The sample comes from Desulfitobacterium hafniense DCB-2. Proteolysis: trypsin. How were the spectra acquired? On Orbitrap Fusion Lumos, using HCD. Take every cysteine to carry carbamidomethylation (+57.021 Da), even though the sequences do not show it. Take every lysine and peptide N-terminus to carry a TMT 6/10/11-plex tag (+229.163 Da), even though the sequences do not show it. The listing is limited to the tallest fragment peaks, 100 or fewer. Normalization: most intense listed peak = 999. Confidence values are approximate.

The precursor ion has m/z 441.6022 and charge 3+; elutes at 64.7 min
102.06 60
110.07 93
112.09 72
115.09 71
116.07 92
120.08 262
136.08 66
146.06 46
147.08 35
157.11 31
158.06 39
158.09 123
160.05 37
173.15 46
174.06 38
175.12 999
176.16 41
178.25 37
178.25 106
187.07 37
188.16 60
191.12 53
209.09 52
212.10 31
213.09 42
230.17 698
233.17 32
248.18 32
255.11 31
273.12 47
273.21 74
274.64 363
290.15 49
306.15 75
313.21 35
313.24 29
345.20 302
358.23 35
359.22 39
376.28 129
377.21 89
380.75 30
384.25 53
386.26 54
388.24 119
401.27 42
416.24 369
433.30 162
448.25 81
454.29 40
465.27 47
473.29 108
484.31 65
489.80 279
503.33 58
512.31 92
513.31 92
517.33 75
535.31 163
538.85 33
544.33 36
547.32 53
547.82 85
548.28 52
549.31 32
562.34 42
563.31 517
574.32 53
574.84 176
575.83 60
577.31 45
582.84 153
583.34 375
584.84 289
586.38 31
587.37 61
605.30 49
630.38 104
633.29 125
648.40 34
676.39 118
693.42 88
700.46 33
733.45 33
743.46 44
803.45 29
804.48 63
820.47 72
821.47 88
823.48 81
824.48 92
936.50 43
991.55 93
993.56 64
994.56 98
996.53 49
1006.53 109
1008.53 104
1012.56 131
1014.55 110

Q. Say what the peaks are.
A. y1 at 175.12; y2 at 290.15; y4^2 at 380.75; y5^2 at 454.29; y6^2 at 489.80; b1 at 345.20; b2 at 416.24; b3 at 563.31; b4 at 676.39; b5^2 at 517.33; b6^2 at 574.84; y1-H2O at 157.11; y1-NH3 at 158.09; y2-NH3 at 273.12; y3-NH3 at 630.38; y4-NH3 at 743.46; a2 at 388.24; a3 at 535.31; a4 at 648.40; IKD internal at 586.38; FIKD internal at 733.45; imm. R-NH3 at 112.09; imm. F at 120.08; whole tag at 230.17

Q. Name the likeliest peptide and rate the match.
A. DAFIKDR
Confidence in the match: confident

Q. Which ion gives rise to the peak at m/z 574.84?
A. The m/z 574.84 peak is b6^2, meaning the first 6 residues (DAFIKD), charge 2+.